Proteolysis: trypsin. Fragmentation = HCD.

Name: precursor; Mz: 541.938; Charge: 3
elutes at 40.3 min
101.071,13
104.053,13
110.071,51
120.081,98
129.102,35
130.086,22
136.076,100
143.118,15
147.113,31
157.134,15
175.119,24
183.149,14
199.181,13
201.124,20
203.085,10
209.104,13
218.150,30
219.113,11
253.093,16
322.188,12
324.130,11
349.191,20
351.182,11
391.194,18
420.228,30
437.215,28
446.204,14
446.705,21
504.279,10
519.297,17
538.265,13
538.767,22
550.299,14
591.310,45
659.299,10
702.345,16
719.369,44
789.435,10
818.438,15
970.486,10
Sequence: VGGSTGEAFVQSLSER [fairly confident, 90%]
Elemental formula: C68H110N20O26
Monoisotopic mass: 1622.7900 Da
Share of listed intensity explained: 36%
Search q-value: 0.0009
Neutral mass: 1622.792 Da
Order not fixed by the main ion series: V1-A8, S14-E15
Fragment assignments: 120.081 Imm-F, 591.310 y5, 719.369 y6, 129.102 a2, 175.119 y1, 391.194 y3, 702.345 y6-17, 818.438 y7, 101.071 Imm-Q, 351.182 y6-18(2+), 504.279 y4, 659.299 b8